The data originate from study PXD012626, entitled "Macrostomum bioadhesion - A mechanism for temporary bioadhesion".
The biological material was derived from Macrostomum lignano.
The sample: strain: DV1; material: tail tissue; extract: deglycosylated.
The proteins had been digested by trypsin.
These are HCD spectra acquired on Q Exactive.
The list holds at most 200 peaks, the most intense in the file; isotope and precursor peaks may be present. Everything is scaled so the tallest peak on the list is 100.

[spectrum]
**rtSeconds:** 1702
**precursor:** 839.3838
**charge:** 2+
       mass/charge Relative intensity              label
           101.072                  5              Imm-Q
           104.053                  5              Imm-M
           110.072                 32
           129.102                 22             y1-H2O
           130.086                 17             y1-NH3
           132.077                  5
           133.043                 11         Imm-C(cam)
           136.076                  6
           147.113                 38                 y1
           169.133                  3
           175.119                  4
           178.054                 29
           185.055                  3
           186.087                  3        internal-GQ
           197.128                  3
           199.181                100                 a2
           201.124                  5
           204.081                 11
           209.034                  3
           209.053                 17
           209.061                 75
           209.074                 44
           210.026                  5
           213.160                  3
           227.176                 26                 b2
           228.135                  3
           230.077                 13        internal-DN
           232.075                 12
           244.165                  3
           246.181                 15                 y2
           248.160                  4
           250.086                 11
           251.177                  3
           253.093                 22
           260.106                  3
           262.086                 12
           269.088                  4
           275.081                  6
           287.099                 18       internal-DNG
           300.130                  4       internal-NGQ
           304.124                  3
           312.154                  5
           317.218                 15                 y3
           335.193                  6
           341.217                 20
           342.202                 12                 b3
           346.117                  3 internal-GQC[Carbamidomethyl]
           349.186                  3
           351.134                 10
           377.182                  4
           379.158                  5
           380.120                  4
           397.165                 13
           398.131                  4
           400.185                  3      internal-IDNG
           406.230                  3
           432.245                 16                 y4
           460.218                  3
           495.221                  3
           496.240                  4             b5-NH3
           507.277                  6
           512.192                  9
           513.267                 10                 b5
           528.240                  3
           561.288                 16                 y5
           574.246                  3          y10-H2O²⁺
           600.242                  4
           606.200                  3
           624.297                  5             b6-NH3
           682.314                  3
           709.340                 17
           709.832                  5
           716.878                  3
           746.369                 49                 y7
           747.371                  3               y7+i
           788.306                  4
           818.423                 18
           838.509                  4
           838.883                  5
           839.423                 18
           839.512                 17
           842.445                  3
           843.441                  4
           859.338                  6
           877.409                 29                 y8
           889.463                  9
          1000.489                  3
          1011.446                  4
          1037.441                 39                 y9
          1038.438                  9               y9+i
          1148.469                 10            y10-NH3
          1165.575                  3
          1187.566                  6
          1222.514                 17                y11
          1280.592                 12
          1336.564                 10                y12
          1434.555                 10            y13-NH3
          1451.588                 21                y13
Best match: LIDNGQC[Carbamidomethyl]MGQEDAVK
Reliability: 99%
Competing matches: nothing close
Modified residues: carbamidomethylation on C7
Elemental formula: C67H112N20O26S2
Calculated monoisotopic mass: 1676.7498 Da
Mass error: +1.9 ppm
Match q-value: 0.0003
Order not fixed by the main ion series: G9-Q10